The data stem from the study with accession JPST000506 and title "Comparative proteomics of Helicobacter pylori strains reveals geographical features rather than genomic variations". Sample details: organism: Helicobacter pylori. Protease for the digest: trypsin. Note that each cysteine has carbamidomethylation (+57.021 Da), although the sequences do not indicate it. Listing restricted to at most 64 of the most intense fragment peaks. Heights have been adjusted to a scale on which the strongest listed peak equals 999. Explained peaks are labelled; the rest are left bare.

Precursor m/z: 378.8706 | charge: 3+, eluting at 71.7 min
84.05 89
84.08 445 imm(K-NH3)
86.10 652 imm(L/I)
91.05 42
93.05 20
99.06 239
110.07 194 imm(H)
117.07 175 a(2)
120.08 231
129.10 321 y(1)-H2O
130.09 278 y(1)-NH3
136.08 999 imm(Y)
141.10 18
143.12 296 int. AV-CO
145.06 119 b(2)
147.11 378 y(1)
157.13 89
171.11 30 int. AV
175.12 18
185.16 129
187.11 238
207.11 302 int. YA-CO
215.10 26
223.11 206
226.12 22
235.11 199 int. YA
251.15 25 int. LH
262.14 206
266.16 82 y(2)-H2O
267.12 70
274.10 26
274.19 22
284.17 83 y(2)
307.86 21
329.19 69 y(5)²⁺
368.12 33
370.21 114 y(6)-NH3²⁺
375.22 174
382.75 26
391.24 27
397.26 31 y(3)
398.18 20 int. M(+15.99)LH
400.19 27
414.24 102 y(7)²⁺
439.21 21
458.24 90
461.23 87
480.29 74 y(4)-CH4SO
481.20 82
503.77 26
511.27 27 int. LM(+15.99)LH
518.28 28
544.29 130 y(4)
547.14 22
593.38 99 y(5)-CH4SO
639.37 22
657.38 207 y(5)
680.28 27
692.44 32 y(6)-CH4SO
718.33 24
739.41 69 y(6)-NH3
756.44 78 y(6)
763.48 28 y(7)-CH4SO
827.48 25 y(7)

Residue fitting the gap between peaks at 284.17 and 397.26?
The spacing comes out at 113.09. That corresponds to leucine or isoleucine (L/I), residue mass 113.08.

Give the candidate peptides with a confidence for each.
GSYAVLM(+15.99)LHK
Match probability: 99%

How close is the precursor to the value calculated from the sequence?
The mass error is -0.3 ppm, as the calculated m/z is 378.8707.